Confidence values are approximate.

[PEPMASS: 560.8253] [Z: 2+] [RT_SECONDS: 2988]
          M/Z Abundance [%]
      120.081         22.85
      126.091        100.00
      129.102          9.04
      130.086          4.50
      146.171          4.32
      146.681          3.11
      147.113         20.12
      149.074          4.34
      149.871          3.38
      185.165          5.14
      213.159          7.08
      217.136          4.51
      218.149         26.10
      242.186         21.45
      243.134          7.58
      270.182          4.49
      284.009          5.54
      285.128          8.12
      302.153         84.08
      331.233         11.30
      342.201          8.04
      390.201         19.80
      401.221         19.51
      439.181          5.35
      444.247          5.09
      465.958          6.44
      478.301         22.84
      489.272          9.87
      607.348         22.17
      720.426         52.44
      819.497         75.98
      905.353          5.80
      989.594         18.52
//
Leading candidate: [Acetyl]-MKVLEFLAK [95%]
Modified residues: acetylation on the N-terminus
Elemental formula: C53H89N11O13S
Error: -0.1 ppm
Explained intensity: 69%
Bond coverage: 7 of 8
Residues the ladder does not order: M1-K2
Marked peaks: [(120.08, "imm. F"), (129.10, "y1-H2O"), (130.09, "y1-NH3"), (147.11, "y1"), (185.17, "VL-CO internal"), (213.16, "VL internal"), (218.15, "y2"), (243.13, "LE internal"), (285.13, "b2-NH3"), (302.15, "b2"), (331.23, "y3"), (342.20, "VLE internal"), (390.20, "LEF internal"), (401.22, "b3"), (478.30, "y4"), (489.27, "VLEF internal"), (607.35, "y5"), (720.43, "y6"), (819.50, "y7")]

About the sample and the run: Taxonomy: Homo sapiens. The digest was prepared with trypsin. Fragmented by HCD.